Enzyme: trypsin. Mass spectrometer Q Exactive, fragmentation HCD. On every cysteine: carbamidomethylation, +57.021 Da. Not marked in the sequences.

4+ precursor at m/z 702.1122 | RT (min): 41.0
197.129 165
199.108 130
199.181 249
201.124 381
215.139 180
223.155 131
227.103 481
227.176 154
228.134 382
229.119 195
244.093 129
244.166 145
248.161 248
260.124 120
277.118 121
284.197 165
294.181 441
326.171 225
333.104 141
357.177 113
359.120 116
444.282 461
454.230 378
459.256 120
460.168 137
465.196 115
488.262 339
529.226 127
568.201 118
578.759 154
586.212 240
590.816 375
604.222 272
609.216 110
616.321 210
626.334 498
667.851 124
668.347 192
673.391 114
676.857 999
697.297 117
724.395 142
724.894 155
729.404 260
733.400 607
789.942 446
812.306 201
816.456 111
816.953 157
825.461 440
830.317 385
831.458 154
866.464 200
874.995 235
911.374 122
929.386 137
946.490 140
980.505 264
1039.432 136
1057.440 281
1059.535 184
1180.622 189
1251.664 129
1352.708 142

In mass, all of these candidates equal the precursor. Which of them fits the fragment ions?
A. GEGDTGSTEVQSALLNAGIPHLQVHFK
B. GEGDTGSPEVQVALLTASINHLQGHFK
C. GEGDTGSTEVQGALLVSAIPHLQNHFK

Answer: B (GEGDTGSPEVQVALLTASINHLQGHFK).

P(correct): 99%
Assignments:
m/z 676.857: y12^2
m/z 733.400: y13^2
m/z 626.334: y11^2
m/z 227.103: internal-PE
m/z 789.942: y14^2
m/z 294.181: y2
m/z 825.461: y15^2
m/z 830.317: b9
m/z 228.134: internal-VQ
m/z 201.124: internal-SI
m/z 454.230: internal-PEVQ
m/z 590.816: y10^2
m/z 488.262: y4
m/z 1057.440: b11
m/z 604.222: b7
m/z 980.505: y8
m/z 729.404: y6
m/z 199.181: internal-LL-CO
m/z 586.212: b7-H2O
m/z 874.995: y16^2
m/z 326.171: internal-PEV
m/z 616.321: y5
m/z 812.306: b9-H2O
m/z 866.464: y7
m/z 229.119: internal-EV
m/z 668.347: y12-NH3^2
m/z 1180.622: y10
m/z 215.139: internal-LT
m/z 284.197: internal-VAL
m/z 197.129: internal-LT-H2O
m/z 816.953: y15-NH3^2
m/z 724.894: y13-H2O^2+i
m/z 227.176: internal-LL
m/z 1352.708: y12
m/z 724.395: y13-H2O^2
m/z 460.168: b5
m/z 929.386: b10
m/z 1039.432: b11-H2O
m/z 199.108: internal-PE-CO
m/z 1251.664: y11
m/z 244.093: b3
m/z 667.851: y12-H2O^2
m/z 911.374: b10-H2O
m/z 260.124: internal-TAS
m/z 359.120: b4
m/z 357.177: internal-EVQ
m/z 816.456: y15-H2O^2